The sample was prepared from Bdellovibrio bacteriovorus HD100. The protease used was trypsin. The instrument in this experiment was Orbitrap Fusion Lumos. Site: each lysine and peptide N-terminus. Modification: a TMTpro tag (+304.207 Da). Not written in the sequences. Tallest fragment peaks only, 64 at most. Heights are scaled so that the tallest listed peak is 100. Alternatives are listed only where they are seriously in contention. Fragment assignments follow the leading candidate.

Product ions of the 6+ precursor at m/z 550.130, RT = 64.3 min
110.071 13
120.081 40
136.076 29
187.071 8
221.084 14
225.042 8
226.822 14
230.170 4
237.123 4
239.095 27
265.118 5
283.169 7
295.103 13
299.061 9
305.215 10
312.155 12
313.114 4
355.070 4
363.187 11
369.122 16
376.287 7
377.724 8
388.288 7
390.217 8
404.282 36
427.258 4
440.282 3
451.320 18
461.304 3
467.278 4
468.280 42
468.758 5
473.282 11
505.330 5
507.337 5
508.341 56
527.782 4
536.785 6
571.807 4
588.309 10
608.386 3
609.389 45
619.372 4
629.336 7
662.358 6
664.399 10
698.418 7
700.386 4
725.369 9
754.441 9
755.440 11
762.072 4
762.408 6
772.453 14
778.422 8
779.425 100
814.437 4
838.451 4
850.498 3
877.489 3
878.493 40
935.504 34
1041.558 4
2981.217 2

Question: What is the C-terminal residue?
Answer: It is arginine (R).

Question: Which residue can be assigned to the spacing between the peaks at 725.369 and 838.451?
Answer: The two peaks differ by 113.082; this matches leucine or isoleucine (L/I), residue mass 113.084.

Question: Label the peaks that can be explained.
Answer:
y4+ 473.282
y5+ +D 588.309
y6+ +H 725.369
y6++ 363.187
y7+ +L 838.451
y8+ +P 935.504
y9++ +H 536.785
y13+++ 629.336
y14+++ +V 662.358
y17+++ +GEL 762.072
b1+ +V 404.282
b3+ +FF 698.418
b4+ +G 755.440
y9-H2O++ 527.782
a1+ 376.287
int KDEH 814.437
immonium H 110.071
immonium F 120.081
intact tag 305.215
y17+++ 13C 762.408

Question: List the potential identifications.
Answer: VFFGEQGELVKDEHHPLHDLNAR (99%)

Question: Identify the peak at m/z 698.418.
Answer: You are looking at b3+ at m/z 698.418, which corresponds to the first 3 residues (VFF), charge 1+.